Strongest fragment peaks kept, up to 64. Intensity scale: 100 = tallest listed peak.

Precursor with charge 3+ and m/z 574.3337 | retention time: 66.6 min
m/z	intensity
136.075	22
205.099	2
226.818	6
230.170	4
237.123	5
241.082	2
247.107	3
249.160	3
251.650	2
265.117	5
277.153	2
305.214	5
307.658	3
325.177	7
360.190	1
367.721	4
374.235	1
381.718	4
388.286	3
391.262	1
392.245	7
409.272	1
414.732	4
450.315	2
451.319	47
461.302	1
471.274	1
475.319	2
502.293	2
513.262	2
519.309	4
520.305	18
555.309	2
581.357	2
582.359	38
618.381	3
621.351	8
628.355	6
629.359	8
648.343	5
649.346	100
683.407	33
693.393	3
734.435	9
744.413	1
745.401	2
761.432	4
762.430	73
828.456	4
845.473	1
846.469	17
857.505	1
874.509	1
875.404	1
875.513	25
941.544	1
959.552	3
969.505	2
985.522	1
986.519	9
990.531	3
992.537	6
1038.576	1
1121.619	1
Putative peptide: [+304.2071]-SQEIIYTMK[+304.2071]
Conf.: 99%
Runners-up: nothing close
PTMs: a TMTpro tag on the N-terminus and a TMTpro tag on K9
Elemental formula: C65[13C]14H131N13[15N]4O22S
Calculated mass: 1719.9726 Da
Precursor mass error: +3.8 ppm
Bond coverage: 8 of 8
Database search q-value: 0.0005
Order not shown by the fragments: none
Matched peaks:
649.346 b3
762.430 b4
451.319 y1
582.359 y2
683.407 y3
875.513 b5
136.075 Y immonium
520.305 b2
846.469 y4
734.435 a4
621.351 a3
392.245 b1
237.123 int. YT-CO
265.117 int. YT
305.214 intact tag
828.456 y4-H2O
414.732 y4-H2O++
959.552 y5
249.160 int. IY-CO
247.107 int. YT-H2O
502.293 b2-H2O
745.401 b4-NH3
277.153 int. IY
744.413 b4-H2O
857.505 b5-H2O
1121.619 b7-H2O
941.544 y5-H2O
471.274 y5-H2O++
1038.576 b6

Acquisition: Material from Bdellovibrio bacteriovorus HD100 was analysed. The sample: strain: HD100 and K-12 MG1655; material: cell pellet; genotype: wild type; medium: Ca/HEPES buffer. The protein sample was treated with trypsin for digestion. Measurements were performed with Orbitrap Fusion Lumos as the instrument.